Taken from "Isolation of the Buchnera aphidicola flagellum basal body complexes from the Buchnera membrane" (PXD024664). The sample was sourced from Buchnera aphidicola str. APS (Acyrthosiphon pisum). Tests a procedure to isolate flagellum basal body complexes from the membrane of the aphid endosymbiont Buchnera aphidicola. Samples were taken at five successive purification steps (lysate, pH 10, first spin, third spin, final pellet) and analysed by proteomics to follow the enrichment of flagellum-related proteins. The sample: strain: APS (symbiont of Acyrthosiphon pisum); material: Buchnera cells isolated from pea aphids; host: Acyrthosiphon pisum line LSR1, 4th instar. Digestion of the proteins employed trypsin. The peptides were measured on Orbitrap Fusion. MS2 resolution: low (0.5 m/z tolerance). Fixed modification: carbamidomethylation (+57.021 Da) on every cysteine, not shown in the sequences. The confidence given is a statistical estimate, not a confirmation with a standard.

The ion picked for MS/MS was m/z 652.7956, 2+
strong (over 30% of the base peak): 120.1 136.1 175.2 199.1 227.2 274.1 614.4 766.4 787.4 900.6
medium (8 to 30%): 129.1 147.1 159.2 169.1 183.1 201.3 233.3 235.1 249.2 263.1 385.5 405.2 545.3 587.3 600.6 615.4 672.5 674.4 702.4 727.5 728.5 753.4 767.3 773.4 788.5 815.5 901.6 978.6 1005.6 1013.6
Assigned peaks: 136.1 = Imm-Y, 175.2 = y1, 235.1 = a2, 263.1 = b2, 766.4 = y6, 767.3 = y6 isotope
Best match: FDYIDSM[+15.9949]LER
Est. probability: 0.90
Alternative assignments: none
PTMs: oxidation on M7; Theoretical neutral mass: 1303.5755 Da; Bonds covered: 3 of 9; Measured neutral mass: 1303.577 Da